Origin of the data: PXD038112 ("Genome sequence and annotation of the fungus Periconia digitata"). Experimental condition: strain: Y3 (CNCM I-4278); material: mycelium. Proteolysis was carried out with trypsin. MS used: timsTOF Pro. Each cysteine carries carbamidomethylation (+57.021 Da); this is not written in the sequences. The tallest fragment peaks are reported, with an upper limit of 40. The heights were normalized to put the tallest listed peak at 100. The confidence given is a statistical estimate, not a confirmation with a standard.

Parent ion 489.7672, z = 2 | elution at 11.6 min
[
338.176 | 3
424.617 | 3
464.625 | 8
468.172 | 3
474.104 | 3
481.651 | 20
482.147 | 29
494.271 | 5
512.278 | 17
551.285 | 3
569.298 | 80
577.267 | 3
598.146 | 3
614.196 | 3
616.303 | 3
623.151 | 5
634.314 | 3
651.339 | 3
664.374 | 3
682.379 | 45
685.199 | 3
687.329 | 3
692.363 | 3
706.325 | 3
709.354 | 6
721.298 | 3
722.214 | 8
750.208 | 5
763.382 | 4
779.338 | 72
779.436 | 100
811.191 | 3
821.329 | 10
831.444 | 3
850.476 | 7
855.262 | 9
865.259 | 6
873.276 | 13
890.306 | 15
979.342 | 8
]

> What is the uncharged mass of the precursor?
Subtract 1.00728 from the m/z and multiply the result by 2: 977.520 Da.

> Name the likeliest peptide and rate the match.
GAAPIGPPGNK
Est. probability: 0.99

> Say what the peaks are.
m/z 512.278: y5
m/z 569.298: y6
m/z 682.379: y7
m/z 779.436: y8
m/z 850.476: y9

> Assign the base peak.
Peak at m/z 779.436, assigned y8: the last 8 residues (PIGPPGNK), charge 1+.

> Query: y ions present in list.
y5, y6, y7, y8 and y9.